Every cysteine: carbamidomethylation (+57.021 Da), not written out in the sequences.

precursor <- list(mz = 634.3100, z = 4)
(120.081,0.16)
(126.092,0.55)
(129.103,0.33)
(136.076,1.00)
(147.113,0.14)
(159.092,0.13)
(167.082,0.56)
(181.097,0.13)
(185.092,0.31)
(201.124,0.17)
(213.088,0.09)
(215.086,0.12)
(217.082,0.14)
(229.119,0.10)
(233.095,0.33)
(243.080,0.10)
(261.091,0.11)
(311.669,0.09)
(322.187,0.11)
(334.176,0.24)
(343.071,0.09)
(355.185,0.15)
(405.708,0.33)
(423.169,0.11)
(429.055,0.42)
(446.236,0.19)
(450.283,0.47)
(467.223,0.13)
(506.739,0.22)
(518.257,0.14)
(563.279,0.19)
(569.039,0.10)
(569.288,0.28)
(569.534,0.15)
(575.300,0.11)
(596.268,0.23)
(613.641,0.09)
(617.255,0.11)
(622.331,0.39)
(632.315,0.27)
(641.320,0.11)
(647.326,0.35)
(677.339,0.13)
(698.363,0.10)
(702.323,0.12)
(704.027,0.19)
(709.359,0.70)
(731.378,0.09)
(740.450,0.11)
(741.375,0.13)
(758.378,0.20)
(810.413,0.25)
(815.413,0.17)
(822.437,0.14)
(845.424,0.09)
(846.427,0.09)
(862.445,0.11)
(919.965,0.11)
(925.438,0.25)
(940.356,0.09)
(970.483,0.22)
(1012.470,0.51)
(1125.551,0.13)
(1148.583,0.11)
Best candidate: (+43.01)-EMYKTDLEKDIISDTSGDFRK (85%) or EMYK(+43.01)TDLEKDIISDTSGDFRK (15%)
Mods: carbamylation on the N-terminus | Precursor mass error: +4.0 ppm | Intensity explained: 51% | Bond coverage: 12 of 20 | Measured neutral mass: 2533.211 Da | Residues the ladder does not order: E1-K4, L7-K9, D10-I11, G17-D18, F19-R20
Labelled peaks (top candidate):
Imm-F: 120.081
y1-H2O: 129.103
Imm-Y: 136.076
y1: 147.113
int. IS: 201.124
int. TD: 217.082
int. DL: 229.119
y5 2+: 311.669
y6 2+: 355.185
y7 2+: 405.708
y3: 450.283
y9 2+: 506.739
y10 2+: 563.279
y15 3+: 575.300
y16 3+: 613.641
y5: 622.331
y17 3+: 647.326
y12 2+: 677.339
y6: 709.359
y7: 810.413
y15 2+: 862.445
y16 2+: 919.965
y8: 925.438
y17 2+: 970.483
y9: 1012.470
y10: 1125.551

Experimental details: Species of origin: Homo sapiens. The proteins underwent trypsin digestion. Note that fragmentation was by HCD.